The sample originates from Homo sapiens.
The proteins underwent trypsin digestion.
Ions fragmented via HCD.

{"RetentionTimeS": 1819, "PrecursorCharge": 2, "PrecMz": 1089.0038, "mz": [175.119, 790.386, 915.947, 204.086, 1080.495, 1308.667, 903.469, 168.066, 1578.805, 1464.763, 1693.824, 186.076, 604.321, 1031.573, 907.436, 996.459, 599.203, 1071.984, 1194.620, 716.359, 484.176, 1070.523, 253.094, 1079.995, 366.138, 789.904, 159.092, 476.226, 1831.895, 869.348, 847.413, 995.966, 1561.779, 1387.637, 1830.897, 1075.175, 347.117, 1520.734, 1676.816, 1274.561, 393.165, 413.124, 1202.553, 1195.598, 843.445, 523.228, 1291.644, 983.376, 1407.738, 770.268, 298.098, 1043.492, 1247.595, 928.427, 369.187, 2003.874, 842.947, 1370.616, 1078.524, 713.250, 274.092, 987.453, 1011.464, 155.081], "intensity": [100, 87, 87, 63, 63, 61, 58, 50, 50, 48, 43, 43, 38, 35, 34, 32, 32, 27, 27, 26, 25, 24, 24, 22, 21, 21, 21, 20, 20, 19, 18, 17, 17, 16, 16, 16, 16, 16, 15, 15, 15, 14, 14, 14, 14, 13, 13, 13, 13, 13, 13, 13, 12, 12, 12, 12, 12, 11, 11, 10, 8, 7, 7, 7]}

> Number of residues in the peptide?
A total of 17 residues.

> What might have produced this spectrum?
WC(+57.02)HDNGVNYKIGEKWDR, probability 99%

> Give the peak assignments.
175.119	y1
476.226	y3
604.321	y4
790.386	y6
903.469	y7
1031.573	y8
1194.620	y9
1308.667	y10
1407.738	y11
1464.763	y12
1578.805	y13
789.904	y13 2+
1693.824	y14
847.413	y14 2+
1830.897	y15
915.947	y15 2+
995.966	y16 2+
347.117	b2
484.176	b3
599.203	b4
713.250	b5
770.268	b6
983.376	b8
1387.637	b11
1291.644	y10-NH3
1561.779	y13-NH3
1676.816	y14-NH3
907.436	y15-NH3 2+
987.453	y16-NH3 2+
1079.995	prec-H2O 2+
1080.495	prec-NH3 2+
253.094	int HD
298.098	int C(+57.02)H
413.124	int C(+57.02)HD
159.092	imm(W)
996.459	y16 2+ isotope
1831.895	y15 isotope

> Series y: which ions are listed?
y1, y3, y4, y6, y7, y8, y9, y10, y11, y12, y13, y14, y15 and y16.

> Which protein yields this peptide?
Fibronectin (FN1, P02751), residues 2341 to 2357.